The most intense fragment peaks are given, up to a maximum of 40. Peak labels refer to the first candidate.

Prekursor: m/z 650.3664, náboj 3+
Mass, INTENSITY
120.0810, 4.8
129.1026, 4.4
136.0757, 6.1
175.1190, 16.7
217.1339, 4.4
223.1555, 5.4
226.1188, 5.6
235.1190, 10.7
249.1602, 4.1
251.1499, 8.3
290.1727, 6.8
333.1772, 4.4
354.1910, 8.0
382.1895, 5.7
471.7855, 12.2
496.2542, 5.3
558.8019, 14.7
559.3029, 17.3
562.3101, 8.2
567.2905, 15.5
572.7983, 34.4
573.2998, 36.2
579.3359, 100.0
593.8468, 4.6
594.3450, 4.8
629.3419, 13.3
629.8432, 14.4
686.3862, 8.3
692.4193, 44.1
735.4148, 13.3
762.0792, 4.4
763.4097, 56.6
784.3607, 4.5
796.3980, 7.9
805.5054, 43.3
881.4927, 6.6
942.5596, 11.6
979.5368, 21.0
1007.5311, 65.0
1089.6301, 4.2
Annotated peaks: y1 (175.1190); y5 (579.3359); y5^2 (290.1727); y6 (692.4193); y7 (805.5054); y8 (942.5596); y8^2 (471.7855); y9 (1089.6301); y10^2 (593.8468); b4 (496.2542); b5 (567.2905); b7 (763.4097); b9 (1007.5311); b10^2 (572.7983); b11^2 (629.3419); y5-NH3 (562.3101); a7 (735.4148); a9 (979.5368); int. HL-CO (223.1555); int. PH (235.1190); int. HL (251.1499); int. PFH (382.1895); Imm-F (120.0810); b10^2 13C (573.2998); y10^2 13C (594.3450); b11^2 13C (629.8432)
Best candidate: (-17.03)-QLDRAPVPFHLLPHVAR (prob. 0.99)
Modifications: cyclisation to pyroglutamate on the N-terminus
Molecular formula: C91H141N27O21
Calculated mass: 1948.0795 Da
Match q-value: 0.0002
Residues the ladder does not order: Q1-R4, P6-V7, P13-A16

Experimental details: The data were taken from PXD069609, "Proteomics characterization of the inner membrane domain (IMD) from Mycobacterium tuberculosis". The sample analysed here came from Mycobacterium tuberculosis TBR27. Conditions of this sample: material: inner membrane domain fraction; medium: Middlebrook 7H9 with OADC. The enzyme used for digestion was trypsin. The instrument used was Q Exactive.